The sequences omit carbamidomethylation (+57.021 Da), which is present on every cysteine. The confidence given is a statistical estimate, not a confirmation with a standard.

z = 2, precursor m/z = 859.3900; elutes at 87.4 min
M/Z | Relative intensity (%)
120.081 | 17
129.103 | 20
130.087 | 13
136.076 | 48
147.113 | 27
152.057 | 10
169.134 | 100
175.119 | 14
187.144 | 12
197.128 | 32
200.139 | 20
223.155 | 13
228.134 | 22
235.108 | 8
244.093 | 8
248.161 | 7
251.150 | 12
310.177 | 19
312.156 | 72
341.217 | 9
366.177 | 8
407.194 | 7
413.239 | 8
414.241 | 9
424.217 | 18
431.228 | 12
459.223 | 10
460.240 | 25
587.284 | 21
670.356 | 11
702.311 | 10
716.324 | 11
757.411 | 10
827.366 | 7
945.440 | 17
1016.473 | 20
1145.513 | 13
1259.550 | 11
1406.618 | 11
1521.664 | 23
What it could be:
#1 PVDFNEATQEYNYK [confident]
Chemical formula: C77H108N18O27
Intensity explained: 73%
Bond coverage: 11 of 13
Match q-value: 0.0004
Ions assigned: [(120.081, "imm(F)"), (129.103, "y1-H2O"), (130.087, "y1-NH3"), (136.076, "imm(Y)"), (147.113, "y1"), (169.134, "a2"), (197.128, "b2"), (244.093, "int. NE"), (310.177, "y2"), (312.156, "b3"), (407.194, "y3-NH3"), (424.217, "y3"), (431.228, "a4"), (459.223, "b4"), (587.284, "y4"), (702.311, "b6"), (716.324, "y5"), (827.366, "y6-NH3"), (945.440, "y7"), (1016.473, "y8"), (1145.513, "y9"), (1259.550, "y10"), (1406.618, "y11"), (1521.664, "y12")]

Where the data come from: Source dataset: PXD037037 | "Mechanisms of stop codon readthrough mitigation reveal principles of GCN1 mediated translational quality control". Species listed for the study: Caenorhabditis elegans and Homo sapiens. Proteins were proteolysed with trypsin. The peptide ions were fragmented by HCD; the mass spectrometer was Q Exactive HF.